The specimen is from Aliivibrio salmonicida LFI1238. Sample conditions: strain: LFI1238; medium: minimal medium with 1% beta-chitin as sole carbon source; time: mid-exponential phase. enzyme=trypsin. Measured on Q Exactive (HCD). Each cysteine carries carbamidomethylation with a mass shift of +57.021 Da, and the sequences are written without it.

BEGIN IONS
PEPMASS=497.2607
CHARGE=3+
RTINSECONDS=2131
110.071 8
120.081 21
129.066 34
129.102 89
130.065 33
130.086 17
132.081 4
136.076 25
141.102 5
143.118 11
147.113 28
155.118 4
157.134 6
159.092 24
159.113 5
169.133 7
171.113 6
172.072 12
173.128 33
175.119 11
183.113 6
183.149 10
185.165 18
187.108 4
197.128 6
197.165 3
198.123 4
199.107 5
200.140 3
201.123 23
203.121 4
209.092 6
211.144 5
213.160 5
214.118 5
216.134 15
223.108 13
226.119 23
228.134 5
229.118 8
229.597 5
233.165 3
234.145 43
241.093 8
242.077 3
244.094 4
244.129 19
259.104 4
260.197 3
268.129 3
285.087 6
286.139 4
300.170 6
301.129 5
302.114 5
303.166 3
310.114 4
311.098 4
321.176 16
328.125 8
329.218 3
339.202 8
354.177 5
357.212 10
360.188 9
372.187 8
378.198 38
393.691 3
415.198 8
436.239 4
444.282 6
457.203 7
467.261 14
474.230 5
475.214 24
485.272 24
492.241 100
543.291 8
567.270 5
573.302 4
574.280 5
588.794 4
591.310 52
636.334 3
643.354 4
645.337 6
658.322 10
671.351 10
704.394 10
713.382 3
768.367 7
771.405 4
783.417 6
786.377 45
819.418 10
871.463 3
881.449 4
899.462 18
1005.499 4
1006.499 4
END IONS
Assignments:
y5 492.24
y1-H2O 129.10
y6 591.31
b7 786.38
y2 234.15
y4 378.20
b2 129.07
y1 147.11
immonium W 159.09
y5-NH3 475.21
b5 485.27
internal DL-CO 201.12
internal DK 244.13
b8 899.46
internal LV-CO 185.17
y1-NH3 130.09
y3 321.18
y2-H2O 216.13
b5-H2O 467.26
internal NG 172.07
internal DKL 357.21
y7 704.39
b6 671.35
y8 819.42
y4-H2O 360.19
internal DKLW 543.29
internal DL 229.12
b4 372.19
internal NGS-H2O 241.09
internal LWD 415.20
b7-H2O 768.37
internal LW 300.17
y5-H2O 474.23
internal VN 214.12
internal WD 302.11
y6-NH3 574.28
b4-H2O 354.18
internal LV 213.16
y9 iso1 1006.50
y6-H2O 573.30
b3 244.09
internal NGS 259.10
b8-H2O 881.45
y9 1005.50
a6 643.35
b7 2+ 393.69
y3-H2O 303.17
a8 871.46
Proposed peptide: GADKLWDLVNGSSK
Confidence in the match: very high, 99%
PTMs: none
Molecular formula: C65H104N18O22
Mass error: +2.0 ppm
Backbone bonds with an ion: 12 of 13
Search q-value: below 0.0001
Taxon: Aliivibrio salmonicida
Measured neutral mass: 1488.760 Da
Residues whose order the peaks leave open: G1-A2